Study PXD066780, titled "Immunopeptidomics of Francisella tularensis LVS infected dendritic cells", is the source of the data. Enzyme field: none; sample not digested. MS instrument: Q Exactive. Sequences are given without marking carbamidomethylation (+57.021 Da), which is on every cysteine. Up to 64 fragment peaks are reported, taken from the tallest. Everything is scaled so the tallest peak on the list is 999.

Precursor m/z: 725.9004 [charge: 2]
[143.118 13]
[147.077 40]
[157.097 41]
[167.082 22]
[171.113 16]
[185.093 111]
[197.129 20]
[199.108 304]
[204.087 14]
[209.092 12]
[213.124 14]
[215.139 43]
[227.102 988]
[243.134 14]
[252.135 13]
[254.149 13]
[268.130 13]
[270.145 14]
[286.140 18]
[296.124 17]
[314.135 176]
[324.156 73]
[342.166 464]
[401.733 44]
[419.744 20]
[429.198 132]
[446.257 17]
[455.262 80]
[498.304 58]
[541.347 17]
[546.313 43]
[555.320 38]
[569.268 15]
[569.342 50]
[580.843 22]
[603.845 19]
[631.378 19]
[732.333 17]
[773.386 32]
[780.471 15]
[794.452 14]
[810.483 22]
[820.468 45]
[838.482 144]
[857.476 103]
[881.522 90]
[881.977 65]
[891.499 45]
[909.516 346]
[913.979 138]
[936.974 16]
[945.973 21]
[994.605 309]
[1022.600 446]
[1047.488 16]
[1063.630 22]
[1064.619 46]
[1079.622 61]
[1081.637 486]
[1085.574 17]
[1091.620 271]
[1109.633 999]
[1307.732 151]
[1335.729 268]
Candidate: ELVRAPTAALSPEP (prob. 99%)
Precursor mass error: +2.4 ppm | Explained intensity: 88% | Precursor neutral mass: 1449.786 Da
What each peak is: int. SP-CO 157.097, int. SP-H2O 167.082, int. PT-CO 171.113, int. SP 185.093, int. PT 199.108, a2 215.139, y2-H2O 227.102, b2 243.134, int. APT-H2O 252.135, int. APT 270.145, int. SPE-H2O 296.124, int. SPE 314.135, y3-H2O 324.156, y3 342.166, b8^2 419.744, y4 429.198, b9-H2O^2 446.257, b9^2 455.262, b4 498.304, a5 541.347, b11-H2O^2 546.313, b11^2 555.320, b5 569.342, b12^2 603.845, a8 810.483, b8-H2O 820.468, b8 838.482, a9 881.522, b9-H2O 891.499, b9 909.516, a10 994.605, b10 1022.600, a11 1081.637, b11-H2O 1091.620, b11 1109.633, a13 1307.732, b13 1335.729